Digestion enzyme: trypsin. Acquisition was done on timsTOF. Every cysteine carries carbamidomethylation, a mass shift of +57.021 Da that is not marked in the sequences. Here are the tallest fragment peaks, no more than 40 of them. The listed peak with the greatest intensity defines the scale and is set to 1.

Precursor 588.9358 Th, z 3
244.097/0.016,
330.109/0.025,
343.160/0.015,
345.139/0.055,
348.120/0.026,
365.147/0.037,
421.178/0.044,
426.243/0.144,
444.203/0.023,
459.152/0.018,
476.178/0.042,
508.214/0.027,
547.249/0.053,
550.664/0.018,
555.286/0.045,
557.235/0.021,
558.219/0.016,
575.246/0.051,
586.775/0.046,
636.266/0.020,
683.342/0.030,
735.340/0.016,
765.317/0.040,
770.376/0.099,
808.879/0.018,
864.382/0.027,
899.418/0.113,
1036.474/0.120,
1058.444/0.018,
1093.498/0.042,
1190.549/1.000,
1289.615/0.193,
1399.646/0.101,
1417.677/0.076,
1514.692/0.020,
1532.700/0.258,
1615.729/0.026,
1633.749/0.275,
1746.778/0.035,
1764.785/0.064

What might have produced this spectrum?
MTDQVPGHESQEPGPR
Posterior probability: 0.99
Alternatives: none found

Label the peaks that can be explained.
1190.55 = y11, 1633.75 = y15, 1532.70 = y14, 1289.62 = y12, 426.24 = y4, 1036.47 = y9, 899.42 = y8, 770.38 = y7, 1417.68 = y13, 1764.79 = parent, 345.14 = internal TDQ, 547.25 = y10^2+, 575.25 = b5, 586.78 = y11-18^2+, 555.29 = y5, 421.18 = internal PGHE, 476.18 = b4, 1093.50 = y10, 683.34 = y6, 508.21 = internal PGHES, 1615.73 = y15-18, 348.12 = b3, 330.11 = b3-18, 444.20 = internal TDQV, 557.24 = b5-18, 636.27 = internal PGHESQ, 1514.69 = y14-18, 459.15 = b4-17, 558.22 = b5-17, 343.16 = internal DQV

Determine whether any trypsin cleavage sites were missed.
Missed cleavages: none.

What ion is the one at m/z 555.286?
The peak at m/z 555.286 is assigned to y5, which represents the last 5 residues (EPGPR), charge 1+.

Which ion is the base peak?
Ion y11 is the peak at m/z 1190.549: the last 11 residues (PGHESQEPGPR), charge 1+.

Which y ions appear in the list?
y4, y5, y6, y7, y8, y9, y10, y11, y12, y13, y14 and y15.